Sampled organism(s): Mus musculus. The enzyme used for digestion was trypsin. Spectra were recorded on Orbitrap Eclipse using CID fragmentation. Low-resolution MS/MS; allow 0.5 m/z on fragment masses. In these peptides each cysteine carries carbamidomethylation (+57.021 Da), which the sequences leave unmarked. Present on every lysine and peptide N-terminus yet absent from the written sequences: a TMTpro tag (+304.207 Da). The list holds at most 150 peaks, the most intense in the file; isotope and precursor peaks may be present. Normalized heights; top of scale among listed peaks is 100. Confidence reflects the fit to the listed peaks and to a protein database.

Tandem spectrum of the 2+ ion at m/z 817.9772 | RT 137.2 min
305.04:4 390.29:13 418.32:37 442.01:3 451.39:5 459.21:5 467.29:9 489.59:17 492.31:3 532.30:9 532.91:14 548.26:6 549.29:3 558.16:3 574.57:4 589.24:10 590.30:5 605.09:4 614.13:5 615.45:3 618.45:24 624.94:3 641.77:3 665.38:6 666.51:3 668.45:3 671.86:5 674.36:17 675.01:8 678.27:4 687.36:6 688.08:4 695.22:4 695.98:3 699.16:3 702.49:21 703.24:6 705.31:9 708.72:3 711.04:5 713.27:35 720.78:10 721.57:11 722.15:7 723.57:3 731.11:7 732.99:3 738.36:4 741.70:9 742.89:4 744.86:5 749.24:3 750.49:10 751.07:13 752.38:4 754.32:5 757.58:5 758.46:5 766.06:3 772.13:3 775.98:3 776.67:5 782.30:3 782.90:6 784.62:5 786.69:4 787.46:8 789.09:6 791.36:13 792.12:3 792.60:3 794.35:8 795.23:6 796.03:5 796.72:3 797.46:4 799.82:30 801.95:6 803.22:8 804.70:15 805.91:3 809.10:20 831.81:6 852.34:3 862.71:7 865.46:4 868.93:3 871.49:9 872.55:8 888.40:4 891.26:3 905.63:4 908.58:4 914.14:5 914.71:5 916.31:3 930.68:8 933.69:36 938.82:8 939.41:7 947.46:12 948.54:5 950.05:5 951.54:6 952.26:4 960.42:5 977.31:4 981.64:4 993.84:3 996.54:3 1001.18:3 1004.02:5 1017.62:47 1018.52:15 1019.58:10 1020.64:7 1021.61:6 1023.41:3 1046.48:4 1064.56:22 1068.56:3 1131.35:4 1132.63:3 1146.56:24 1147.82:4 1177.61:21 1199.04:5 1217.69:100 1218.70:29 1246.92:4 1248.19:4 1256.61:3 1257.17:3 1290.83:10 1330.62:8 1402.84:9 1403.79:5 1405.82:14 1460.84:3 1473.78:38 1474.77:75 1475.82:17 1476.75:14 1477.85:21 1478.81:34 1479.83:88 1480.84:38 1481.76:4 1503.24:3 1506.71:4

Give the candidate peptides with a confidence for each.
IAESVEMLILGR, probability 0.99

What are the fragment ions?
a1 390.29, b1 418.32, b3 618.45, b4-H2O 687.36, y6 702.49, b4 705.31, b5 804.70, prec-H2O^2+ 809.10, y8 930.68, b6 933.69, y9 1017.62, y9 iso1 1018.52, b7 1064.56, y10 1146.56, b8 1177.61, y11 1217.69, y11 iso1 1218.70, b9 1290.83, b11 1460.84